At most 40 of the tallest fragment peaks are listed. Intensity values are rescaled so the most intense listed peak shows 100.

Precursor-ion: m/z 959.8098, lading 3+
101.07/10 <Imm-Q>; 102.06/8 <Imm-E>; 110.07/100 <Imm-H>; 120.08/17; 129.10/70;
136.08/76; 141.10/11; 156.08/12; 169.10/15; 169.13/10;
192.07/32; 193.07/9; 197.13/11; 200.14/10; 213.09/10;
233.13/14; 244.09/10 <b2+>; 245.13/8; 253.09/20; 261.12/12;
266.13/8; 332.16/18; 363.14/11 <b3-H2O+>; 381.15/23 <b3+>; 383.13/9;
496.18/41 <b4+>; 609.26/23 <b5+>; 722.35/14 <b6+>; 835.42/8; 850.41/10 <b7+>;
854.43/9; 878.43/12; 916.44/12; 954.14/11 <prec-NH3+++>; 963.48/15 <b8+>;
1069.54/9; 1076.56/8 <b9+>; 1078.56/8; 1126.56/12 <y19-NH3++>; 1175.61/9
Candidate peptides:
1. DQHDILQLLENVHQQNQNQHQANI, probability 90%
PTMs: none
Chemical formula: C120H189N41O42
Monoisotopic mass: 2876.3914 Da
Intensity explained: 40%
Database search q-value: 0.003
Source protein: Allergen Cr-PI (LOC103514781, A0A1S4EI64)
Protein's organism: Diaphorina citri

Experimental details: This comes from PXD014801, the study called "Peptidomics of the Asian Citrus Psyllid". Source organism: Diaphorina citri. No protease digestion was performed before the peptides were measured. Instrument for these spectra: Orbitrap Fusion Lumos.